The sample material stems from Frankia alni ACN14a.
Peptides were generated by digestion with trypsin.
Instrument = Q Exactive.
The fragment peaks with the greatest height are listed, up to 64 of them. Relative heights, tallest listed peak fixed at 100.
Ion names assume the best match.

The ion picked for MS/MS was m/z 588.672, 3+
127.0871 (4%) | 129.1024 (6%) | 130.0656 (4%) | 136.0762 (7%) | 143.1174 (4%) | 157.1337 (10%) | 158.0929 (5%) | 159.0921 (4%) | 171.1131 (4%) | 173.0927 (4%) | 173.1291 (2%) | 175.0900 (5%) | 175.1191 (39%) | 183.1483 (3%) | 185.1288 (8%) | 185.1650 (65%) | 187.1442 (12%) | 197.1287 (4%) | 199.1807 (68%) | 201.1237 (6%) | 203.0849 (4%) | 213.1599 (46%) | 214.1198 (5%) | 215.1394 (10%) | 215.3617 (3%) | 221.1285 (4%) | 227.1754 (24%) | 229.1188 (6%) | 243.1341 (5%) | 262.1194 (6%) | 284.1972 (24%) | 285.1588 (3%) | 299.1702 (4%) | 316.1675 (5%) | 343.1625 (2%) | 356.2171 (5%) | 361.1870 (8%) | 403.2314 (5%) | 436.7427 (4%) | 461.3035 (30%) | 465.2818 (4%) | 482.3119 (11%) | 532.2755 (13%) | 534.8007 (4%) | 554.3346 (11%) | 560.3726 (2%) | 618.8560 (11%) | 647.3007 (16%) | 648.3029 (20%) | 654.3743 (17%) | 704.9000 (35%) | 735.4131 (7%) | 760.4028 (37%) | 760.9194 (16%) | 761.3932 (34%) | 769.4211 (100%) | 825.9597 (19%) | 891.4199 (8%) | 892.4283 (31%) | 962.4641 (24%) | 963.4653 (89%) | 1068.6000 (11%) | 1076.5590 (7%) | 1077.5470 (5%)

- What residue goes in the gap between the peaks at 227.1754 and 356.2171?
  The interval measures 129.0417 and matches glutamate (E), residue mass 129.0426.

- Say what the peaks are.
  175.12 is y1 +R | 482.31 is y4 +PPL | 461.30 is y8^2 | 554.33 is y10^2 +AD | 618.86 is y11^2 +E | 654.37 is y12^2 +A | 704.90 is y13^2 +T | 769.42 is y14^2 +E | 825.96 is y15^2 +I | 227.18 is b2 +II | 356.22 is b3 +E | 158.09 is y1-NH3 | 465.28 is y4-NH3 | 199.18 is a2 | 143.12 is internal LG-CO | 171.11 is internal LG | 173.09 is internal TA | 201.12 is internal DL-CO | 215.14 is internal IE-CO | 229.12 is internal DL | 243.13 is internal IE

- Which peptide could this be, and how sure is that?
  IIETAEADLGRIPPLR
Confidence in the match: 99%
Apparently also in the isolation window: VLAMLDEVER/2 at m/z 587.81, with 213.16 is b2 | 284.20 is b3 | 403.23 is y3 | 532.28 is y4 | 647.30 is y5 | 891.42 is y7 | 962.46 is y8